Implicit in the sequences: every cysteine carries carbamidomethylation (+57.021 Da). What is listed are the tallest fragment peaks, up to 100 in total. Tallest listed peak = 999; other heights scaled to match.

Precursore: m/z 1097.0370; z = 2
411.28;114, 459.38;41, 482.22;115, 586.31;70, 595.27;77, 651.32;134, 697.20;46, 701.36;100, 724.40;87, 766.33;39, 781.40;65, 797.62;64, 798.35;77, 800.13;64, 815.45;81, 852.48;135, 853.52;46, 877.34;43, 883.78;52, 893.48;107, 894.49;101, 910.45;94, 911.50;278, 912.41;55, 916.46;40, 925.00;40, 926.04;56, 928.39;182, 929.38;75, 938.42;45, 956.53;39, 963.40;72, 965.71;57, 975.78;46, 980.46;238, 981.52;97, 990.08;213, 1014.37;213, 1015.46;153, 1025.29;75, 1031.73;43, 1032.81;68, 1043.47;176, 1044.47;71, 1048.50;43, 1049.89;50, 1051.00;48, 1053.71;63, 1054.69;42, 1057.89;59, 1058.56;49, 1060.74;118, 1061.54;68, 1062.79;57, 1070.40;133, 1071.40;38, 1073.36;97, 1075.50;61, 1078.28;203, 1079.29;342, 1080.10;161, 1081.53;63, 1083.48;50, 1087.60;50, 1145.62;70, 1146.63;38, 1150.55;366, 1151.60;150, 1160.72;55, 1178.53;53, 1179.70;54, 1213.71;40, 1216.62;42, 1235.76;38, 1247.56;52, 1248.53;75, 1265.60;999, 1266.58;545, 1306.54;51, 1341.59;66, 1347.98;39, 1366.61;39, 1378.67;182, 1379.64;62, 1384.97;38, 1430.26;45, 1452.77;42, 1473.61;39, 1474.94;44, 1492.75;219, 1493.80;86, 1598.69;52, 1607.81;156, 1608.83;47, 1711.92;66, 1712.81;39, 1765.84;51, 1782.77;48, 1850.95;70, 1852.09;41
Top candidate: LTQNEDNLN(deam)GLQQELATYK
Estimated confidence: confident, 99%
Mods: deamidation on N9
Chemical formula: C93H149N25O36
Precursor error: -0.1 ppm
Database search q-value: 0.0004
Stretches of unproven order: L1-T2, N4-E5, G10-L11, T17-K19
Explained peaks: y(11)+ 1265.60, y(11)+ isotope 1266.58, y(10)+ 1150.55, b(8)-NH3+ 911.50, y(8)+ 980.46, y(13)+ 1492.75, y(17)++ 990.08, y(12)+ 1378.67, b(8)+ 928.39, b(9)+ 1043.47, y(14)+ 1607.81, y(10)+ isotope 1151.60, y(7)+ 852.48, y(4)+ 482.22, y(3)+ 411.28, b(6)+ 701.36, y(8)+ isotope 981.52, b(8)-H2O+ 910.45, y(6)+ 724.40, y(13)+ isotope 1493.80, b(7)+ 815.45, y(5)+ 595.27, b(7)-NH3+ 798.35, y(11)-NH3+ 1248.53, b(8)+ isotope 929.38, y(8)-NH3+ 963.40, b(9)+ isotope 1044.47, b(5)+ 586.31, y(16)+ 1850.95, b(12)+ 1341.59, b(15)+ 1711.92, y(12)+ isotope 1379.64, y(9)-H2O+ 1075.50, y(16)++ 926.04, b(8)-NH3+ isotope 912.41, y(11)-H2O+ 1247.56, b(14)+ 1598.69, b(16)-NH3+ 1765.84, b(10)-NH3+ 1083.48, b(16)+ 1782.77, y(14)+ isotope 1608.83, y(7)+ isotope 853.52, y(16)+ isotope 1852.09, b(15)+ isotope 1712.81

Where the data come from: Sample from Magallana gigas. Cleaved with trypsin. Fragment tolerance: 0.5 m/z.